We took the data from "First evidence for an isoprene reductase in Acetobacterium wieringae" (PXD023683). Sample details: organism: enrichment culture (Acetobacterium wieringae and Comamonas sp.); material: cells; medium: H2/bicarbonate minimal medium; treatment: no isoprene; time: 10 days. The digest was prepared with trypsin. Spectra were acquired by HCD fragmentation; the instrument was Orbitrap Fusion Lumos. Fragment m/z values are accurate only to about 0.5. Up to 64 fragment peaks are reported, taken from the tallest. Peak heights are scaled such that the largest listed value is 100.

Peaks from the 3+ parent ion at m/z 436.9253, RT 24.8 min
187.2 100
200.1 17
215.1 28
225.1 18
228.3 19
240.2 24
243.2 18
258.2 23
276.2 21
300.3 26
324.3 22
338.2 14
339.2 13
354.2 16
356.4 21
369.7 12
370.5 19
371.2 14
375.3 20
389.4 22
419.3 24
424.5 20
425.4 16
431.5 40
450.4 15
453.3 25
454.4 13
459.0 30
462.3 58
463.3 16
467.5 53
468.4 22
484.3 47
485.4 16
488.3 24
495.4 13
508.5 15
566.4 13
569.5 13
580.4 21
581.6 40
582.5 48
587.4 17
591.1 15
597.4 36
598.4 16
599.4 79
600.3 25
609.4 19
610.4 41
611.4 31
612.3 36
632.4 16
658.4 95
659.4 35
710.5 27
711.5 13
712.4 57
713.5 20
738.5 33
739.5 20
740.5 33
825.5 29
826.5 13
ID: KQNIIIHSVEK
Match probability: 99%
Modified residues: none | Formula: C58H101N17O17 | Precursor mass error: -1.6 ppm | Explained intensity: 37% | Backbone bonds with an ion: 8 of 10 | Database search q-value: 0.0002 | Measured neutral mass: 1307.754 Da | Stretches of unproven order: Q2-N3, E10-K11
Identified fragments: 276.2 -> y2+, 375.3 -> y3+, 462.3 -> y4+, 599.4 -> y5+, 300.3 -> y5++, 712.4 -> y6+, 825.5 -> y7+, 591.1 -> y10++, 371.2 -> b3+, 484.3 -> b4+, 597.4 -> b5+, 710.5 -> b6+, 424.5 -> b7++, 258.2 -> y2-H2O+, 240.2 -> b2-NH3+, 354.2 -> b3-NH3+, 508.5 -> b9-H2O++, 463.3 -> y4+ isotope, 485.4 -> b4+ isotope, 598.4 -> b5+ isotope, 600.3 -> y5+ isotope, 711.5 -> b6+ isotope, 713.5 -> y6+ isotope, 826.5 -> y7+ isotope